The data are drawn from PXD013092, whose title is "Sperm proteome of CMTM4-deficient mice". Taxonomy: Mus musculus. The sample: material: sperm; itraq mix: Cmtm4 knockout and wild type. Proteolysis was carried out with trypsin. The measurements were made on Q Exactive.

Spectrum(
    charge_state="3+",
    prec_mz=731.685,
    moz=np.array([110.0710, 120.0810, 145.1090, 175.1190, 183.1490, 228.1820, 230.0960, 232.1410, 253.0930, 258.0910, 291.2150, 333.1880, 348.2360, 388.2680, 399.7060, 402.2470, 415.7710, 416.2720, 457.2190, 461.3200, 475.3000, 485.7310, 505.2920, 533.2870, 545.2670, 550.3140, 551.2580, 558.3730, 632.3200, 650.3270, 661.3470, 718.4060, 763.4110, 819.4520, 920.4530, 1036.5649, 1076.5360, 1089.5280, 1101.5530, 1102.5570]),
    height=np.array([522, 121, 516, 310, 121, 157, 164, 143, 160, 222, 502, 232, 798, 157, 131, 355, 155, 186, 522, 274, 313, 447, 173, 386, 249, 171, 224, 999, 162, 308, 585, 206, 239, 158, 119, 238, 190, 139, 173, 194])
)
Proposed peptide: (+144.10)-SLGMQHDGFPC(+57.02)TC(+57.02)PLGK(+144.10)
Match confidence: 0.99
Alternative assignments: none
Modified residues: an iTRAQ 4-plex tag on the N-terminus, carbamidomethylation on C11, carbamidomethylation on C13 and an iTRAQ 4-plex tag on K17 | Molecular formula: C88[13C]6H149N25[15N]2O27S3 | Intensity explained: 66% | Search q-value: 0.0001 | Protein's organism: Mus musculus | Precursor neutral mass: 2192.033 Da | Order not fixed by the main ion series: L2-G3, P10-C11
What each peak is: y1 at 291.2150, y2 at 348.2360, y3 at 461.3200, y4 at 558.3730, y5 at 718.4060, y6 at 819.4520, y8 at 1076.5360, b1 at 232.1410, b3 at 402.2470, b4 at 533.2870, b5 at 661.3470, b6²⁺ at 399.7060, b7²⁺ at 457.2190, b8²⁺ at 485.7310, a4 at 505.2920, internal-PC(+57.02)-CO at 230.0960, internal-HD at 253.0930, internal-PC(+57.02) at 258.0910, H immonium at 110.0710, F immonium at 120.0810, cleaved tag at 145.1090